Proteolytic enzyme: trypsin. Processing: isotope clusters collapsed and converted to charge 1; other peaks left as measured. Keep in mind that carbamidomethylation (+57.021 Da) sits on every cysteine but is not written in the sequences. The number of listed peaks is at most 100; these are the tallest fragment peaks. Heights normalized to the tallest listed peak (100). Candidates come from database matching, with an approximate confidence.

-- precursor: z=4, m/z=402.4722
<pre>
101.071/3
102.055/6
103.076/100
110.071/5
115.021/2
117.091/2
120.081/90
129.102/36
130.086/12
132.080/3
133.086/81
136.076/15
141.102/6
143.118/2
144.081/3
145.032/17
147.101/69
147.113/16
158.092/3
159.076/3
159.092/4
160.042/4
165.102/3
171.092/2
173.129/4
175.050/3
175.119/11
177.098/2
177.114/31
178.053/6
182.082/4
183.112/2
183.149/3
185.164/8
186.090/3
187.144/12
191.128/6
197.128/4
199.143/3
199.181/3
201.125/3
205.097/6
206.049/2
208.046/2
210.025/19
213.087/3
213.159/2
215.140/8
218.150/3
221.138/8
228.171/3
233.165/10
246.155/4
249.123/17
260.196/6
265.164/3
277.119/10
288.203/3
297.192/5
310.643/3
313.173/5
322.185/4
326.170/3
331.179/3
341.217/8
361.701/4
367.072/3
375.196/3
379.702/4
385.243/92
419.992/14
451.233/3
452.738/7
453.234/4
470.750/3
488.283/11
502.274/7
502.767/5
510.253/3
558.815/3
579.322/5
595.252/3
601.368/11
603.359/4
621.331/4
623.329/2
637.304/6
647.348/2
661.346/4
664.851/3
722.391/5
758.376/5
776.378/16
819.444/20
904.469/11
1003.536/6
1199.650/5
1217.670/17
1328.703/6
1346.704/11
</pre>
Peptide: LFETLVKDGEKAEK [0.99]
Molecular formula: C72H119N17O24 | Monoisotopic mass: 1605.8614 Da | Error: -1.1 ppm | Matched intensity: 26% | Observed mass: 1605.860 Da
Assigned peaks: Imm-E 102.06; Imm-F 120.08; y1-H2O 129.10; y1-NH3 130.09; y1 147.11; a2 233.17; y6(2+) 331.18; y8(2+) 452.74; b9(2+) 502.27; y10(2+) 558.82; y6 661.35; y12-H2O(2+) 664.85; y7-H2O 758.38; y7 776.38; y8 904.47; b9 1003.54; y11-H2O 1199.65; y11 1217.67; y12-H2O 1328.70; y12 1346.70